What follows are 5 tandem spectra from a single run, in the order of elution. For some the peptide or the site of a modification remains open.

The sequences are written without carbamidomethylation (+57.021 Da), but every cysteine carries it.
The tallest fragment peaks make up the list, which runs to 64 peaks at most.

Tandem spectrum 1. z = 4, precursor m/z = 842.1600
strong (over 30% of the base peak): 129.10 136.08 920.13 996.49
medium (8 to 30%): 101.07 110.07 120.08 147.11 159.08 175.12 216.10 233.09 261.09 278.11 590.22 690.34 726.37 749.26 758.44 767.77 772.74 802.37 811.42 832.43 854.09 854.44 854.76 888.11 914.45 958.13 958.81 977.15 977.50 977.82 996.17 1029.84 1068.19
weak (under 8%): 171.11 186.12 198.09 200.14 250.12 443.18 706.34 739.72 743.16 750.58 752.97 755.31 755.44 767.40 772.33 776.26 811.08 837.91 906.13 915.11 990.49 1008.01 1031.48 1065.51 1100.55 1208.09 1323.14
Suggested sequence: YNTGGN[Deamidated]PTEDVSVNSRPFRVTGPNSSSGIQAR (20%) or YNTGGNPTEDVSVNSRPFRVTGPN[Deamidated]SSSGIQAR (20%) or YNTGGNPTEDVSVN[Deamidated]SRPFRVTGPNSSSGIQAR (15%) or YNTGGNPTEDVSVNSRPFRVTGPNSSSGIQ[Deamidated]AR (15%)
Peak assignments for the leading candidate:
175.12 y1
739.72 y21(3+)
772.74 y22(3+)
811.08 y23(3+)
854.09 y24(3+)
920.13 y26(3+)
977.50 y28(3+)
996.49 y29(3+)
1068.19 y31(3+)
278.11 b2
1100.55 y21-NH3(2+)
261.09 b2-NH3
590.22 b6-H2O
250.12 a2
837.91 precursor-NH3(4+)
159.08 int TG
171.11 int GI
198.09 int NT-H2O
216.10 int NT
443.18 int N[Deamidated]PTE
101.07 Imm-Q
120.08 Imm-F
136.08 Imm-Y

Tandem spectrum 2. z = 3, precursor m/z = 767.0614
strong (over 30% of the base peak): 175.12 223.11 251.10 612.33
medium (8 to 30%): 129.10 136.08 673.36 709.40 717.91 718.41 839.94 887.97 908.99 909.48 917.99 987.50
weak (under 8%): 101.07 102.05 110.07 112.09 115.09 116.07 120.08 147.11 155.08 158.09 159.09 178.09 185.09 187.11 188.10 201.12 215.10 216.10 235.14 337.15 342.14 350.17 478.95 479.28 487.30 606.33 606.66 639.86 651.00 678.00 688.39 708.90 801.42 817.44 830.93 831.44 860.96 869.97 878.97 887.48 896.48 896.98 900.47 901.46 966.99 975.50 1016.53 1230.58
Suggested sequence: SYVDPSTDERLSYTQLLRR (90%)
Theoretical neutral mass: 2298.1604 Da | Error: +0.8 ppm
Peak assignments:
175.12 y1
717.91 y11(2+)
917.99 y15(2+)
975.50 y16(2+)
251.10 b2
350.17 b3
158.09 y1-NH3
708.90 y11-H2O(2+)
709.40 y11-NH3(2+)
817.44 y13-NH3(2+)
860.96 y14-NH3(2+)
908.99 y15-H2O(2+)
909.48 y15-NH3(2+)
966.99 y16-NH3(2+)
1016.53 y17-NH3(2+)
223.11 a2
185.09 int PS
187.11 int VD-CO
201.12 int LS
215.10 int VD
101.07 Imm-Q
102.05 Imm-E
112.09 Imm-R-NH3
136.08 Imm-Y
718.41 y11(2+) M+1

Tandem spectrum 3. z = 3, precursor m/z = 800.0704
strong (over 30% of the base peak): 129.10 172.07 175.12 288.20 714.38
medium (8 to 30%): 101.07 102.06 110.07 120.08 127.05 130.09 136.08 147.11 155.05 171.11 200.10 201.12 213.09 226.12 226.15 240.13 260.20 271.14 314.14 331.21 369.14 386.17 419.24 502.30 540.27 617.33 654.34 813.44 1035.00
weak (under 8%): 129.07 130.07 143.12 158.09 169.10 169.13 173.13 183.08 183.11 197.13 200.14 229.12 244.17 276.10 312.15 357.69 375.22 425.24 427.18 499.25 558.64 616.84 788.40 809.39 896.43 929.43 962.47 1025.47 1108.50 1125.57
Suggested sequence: GNVDISAPKIEGEM[Oxidation]QVPDVDIR (90%)
Theoretical neutral mass: 2397.1846 Da | Error: +2.0 ppm
Peak assignments:
175.12 y1
288.20 y2
502.30 y4
617.33 y5
714.38 y6
357.69 y6(2+)
813.44 y7
172.07 b2
271.14 b3
386.17 b4
499.25 b5
158.09 y1-NH3
155.05 b2-NH3
369.14 b4-NH3
169.10 int AP
169.13 int VP-CO
173.13 int IS-CO
183.11 int IS-H2O
197.13 int VP
201.12 int IS
213.09 int PD
226.15 int PK
229.12 int DI
276.10 int M[Oxidation]Q
312.15 int VPD
427.18 int PDVD
540.27 int PDVDI
654.34 int PKIEGE
101.07 Imm-Q
102.06 Imm-E

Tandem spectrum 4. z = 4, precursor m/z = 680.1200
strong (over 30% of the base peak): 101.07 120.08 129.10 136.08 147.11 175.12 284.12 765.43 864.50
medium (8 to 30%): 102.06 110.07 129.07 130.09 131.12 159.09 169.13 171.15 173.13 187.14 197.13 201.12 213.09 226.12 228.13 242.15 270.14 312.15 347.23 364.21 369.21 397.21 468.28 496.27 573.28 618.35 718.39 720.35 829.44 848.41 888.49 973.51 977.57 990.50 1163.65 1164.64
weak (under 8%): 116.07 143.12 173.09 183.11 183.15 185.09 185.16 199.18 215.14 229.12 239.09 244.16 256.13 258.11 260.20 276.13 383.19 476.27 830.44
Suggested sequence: KSEEVFQLQEQINKQGLEIESLK (90%)
Theoretical neutral mass: 2716.4283 Da | Error: +8.3 ppm
Peak assignments:
147.11 y1
260.20 y2
347.23 y3
476.27 y4
718.39 y6
888.49 y8
173.09 b3(2+)
573.28 b5
720.35 b6
848.41 b7
129.10 y1-H2O
130.09 y1-NH3
101.07 Imm-Q
102.06 Imm-E
120.08 Imm-F
Further peaks fit a co-eluting peptide: VPDALVFTIQTR (2+), giving y1 175.12, b2 197.13, b3 312.15, b4 383.19, b5 496.27, y5 618.35, y6 765.43, y8 977.57

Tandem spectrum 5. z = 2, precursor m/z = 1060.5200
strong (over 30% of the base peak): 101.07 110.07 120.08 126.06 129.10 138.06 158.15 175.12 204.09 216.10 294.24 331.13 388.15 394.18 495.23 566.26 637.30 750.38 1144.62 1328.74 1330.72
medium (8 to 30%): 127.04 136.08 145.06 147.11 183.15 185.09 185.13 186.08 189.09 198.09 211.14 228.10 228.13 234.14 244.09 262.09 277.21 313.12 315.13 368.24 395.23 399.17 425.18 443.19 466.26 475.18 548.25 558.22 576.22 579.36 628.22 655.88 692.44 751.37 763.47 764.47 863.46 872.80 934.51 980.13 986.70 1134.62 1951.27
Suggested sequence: TSGSQDSQPSPLALLAATCSK via the M+1 peak (90%)
Theoretical neutral mass: 2118.0263 Da
Peak assignments:
147.11 y1
234.14 y2
394.18 y3
495.23 y4
566.26 y5
637.30 y6
750.38 y7
863.46 y8
934.51 y9
1144.62 y11
1328.74 y13
189.09 b2
576.22 b6
129.10 y1-H2O
548.25 y5-H2O
228.10 b3-H2O
315.13 b4-H2O
443.19 b5-H2O
558.22 b6-H2O
313.12 int SQD-H2O
331.13 int SQD
388.15 int GSQD
466.26 int PSPLA
101.07 Imm-Q

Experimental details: Source species: Homo sapiens. Experimental condition: material: peripheral blood mononuclear cells; treatment: inflammatory stimulation plus dexamethasone; extract: nuclear proteins; method: Q Exactive LC-MS/MS. Peptides were produced with trypsin as the protease. The spectra were recorded with HCD fragmentation.